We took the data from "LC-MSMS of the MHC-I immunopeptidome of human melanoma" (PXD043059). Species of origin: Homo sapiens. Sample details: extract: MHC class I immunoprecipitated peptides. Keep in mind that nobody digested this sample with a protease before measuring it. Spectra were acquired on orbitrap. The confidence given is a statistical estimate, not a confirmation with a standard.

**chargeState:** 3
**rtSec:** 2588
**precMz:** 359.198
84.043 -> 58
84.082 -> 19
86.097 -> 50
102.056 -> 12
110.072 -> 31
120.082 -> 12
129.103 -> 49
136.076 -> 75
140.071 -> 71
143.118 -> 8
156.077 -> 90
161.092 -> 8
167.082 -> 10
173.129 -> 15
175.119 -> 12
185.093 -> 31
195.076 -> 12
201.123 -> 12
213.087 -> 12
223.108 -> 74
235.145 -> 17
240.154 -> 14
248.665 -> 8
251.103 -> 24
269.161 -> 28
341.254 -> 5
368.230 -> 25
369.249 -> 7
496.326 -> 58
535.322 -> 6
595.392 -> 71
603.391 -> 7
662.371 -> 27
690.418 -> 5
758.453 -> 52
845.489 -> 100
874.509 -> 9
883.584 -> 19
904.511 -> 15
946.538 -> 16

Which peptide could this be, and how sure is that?
1. ETSYVKVLH (prob. 99%)

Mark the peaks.
156.077 → y1
269.161 → y2
368.230 → y3
496.326 → y4
248.665 → y4++
595.392 → y5
758.453 → y6
845.489 → y7
946.538 → y8
240.154 → y4-NH3++
213.087 → b2-H2O
102.056 → a1
223.108 → internal SY-CO
251.103 → internal SY
341.254 → internal KVL
84.082 → imm(K-NH3)
86.097 → imm(L/I)
110.072 → imm(H)
136.076 → imm(Y)

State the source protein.
Melanoma-associated antigen 2 (MAGEA2, P43356), residues 280 to 288 (shared; other genes: 3).

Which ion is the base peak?
The annotation at m/z 845.489 is y7, which stands for the last 7 residues (SYVKVLH), charge 1+.